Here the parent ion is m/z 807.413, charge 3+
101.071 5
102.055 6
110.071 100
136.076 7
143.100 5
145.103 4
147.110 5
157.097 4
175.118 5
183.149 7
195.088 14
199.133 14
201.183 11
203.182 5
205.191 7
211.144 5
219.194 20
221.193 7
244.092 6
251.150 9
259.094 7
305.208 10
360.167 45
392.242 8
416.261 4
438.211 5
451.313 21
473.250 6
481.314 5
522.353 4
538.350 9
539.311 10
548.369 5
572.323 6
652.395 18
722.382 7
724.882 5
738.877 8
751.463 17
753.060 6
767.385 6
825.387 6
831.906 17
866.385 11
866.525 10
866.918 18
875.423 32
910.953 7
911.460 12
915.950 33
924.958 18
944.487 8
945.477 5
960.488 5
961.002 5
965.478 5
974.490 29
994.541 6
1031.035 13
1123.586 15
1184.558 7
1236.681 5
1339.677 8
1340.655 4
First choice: (itraq8)-SFLVDQEICHGESVVLHGF
Estimated probability: 99%
Other possibilities: -
Modifications: an iTRAQ 8-plex tag on the N-terminus
Elemental formula: C102[13C]7H166N27[15N]O32S
Backbone bonds with an ion: 15 of 18
From protein: SUI1 domain-containing protein (PTTT1_LOCUS12982, A0A8J9S3A0)
Protein positions: 103-121
Order not fixed by the main ion series: D5-Q6, H17-F19
Peak annotations: y3 at 360.167, y4 at 473.250, y5 at 572.323, y9 at 944.487, y11 at 1184.558, b1 at 392.242, b2 at 539.311, b3 at 652.395, b4 at 751.463, b6 at 994.541, b7 at 1123.586, b8 at 1236.681, b9 at 1339.677, b10^2 at 738.877, b11^2 at 767.385, b12^2 at 831.906, b13^2 at 875.423, b14^2 at 924.958, b15^2 at 974.490, b16^2 at 1031.035, b13-NH3^2 at 866.918, b14-H2O^2 at 915.950, b15-H2O^2 at 965.478, internal HG at 195.088, internal DQ at 244.092, internal LH at 251.150, imm(Q) at 101.071, imm(E) at 102.055, imm(H) at 110.071

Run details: Taxonomy: Phaeodactylum tricornutum. The sample: material: cells. The protein sample was treated with trypsin for digestion. The data come from LTQ Orbitrap Velos.